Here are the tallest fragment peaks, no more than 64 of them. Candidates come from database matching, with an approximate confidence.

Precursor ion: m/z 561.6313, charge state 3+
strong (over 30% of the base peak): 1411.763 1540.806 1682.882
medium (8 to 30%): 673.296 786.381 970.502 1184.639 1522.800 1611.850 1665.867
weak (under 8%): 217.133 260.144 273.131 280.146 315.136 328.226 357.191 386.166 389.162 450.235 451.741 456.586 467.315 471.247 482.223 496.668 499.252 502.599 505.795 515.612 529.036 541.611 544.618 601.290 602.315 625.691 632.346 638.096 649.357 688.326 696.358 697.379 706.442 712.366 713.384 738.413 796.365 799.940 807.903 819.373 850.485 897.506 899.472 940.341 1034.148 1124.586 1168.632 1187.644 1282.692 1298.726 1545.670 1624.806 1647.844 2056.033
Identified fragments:
260.14 → y2-H2O
328.23 → int. IK(+86.04)
357.19 → b6^2+
386.17 → b4
450.24 → y7^2+
482.22 → b5-NH3
499.25 → b5
505.80 → b9^2+
649.36 → y10^2+
673.30 → y5
696.36 → b6-NH3
697.38 → y11-H2O^2+
713.38 → b6
786.38 → y6
897.51 → b8
899.47 → y7
970.50 → y8
1184.64 → y9
1411.76 → y11
1522.80 → y12-H2O
1540.81 → y12
1611.85 → y13
1682.88 → p
Peptide call: AAENIK(+86.04)ALIEHEMK
Probability correct: 90%
Elemental formula: C73H123N19O24S; Monoisotopic mass: 1681.8709 Da; Error: +0.7 ppm; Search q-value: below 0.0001; Observed mass: 1681.872 Da; Order not shown by the fragments: E10-K14

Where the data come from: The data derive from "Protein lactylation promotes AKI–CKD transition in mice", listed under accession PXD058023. The origin of the sample is Mus musculus. Sample conditions: material: kidney. Proteins were proteolysed with trypsin. MS/MS acquired on timsTOF Pro. Charge deconvolution was applied to those fragments whose charge was readable.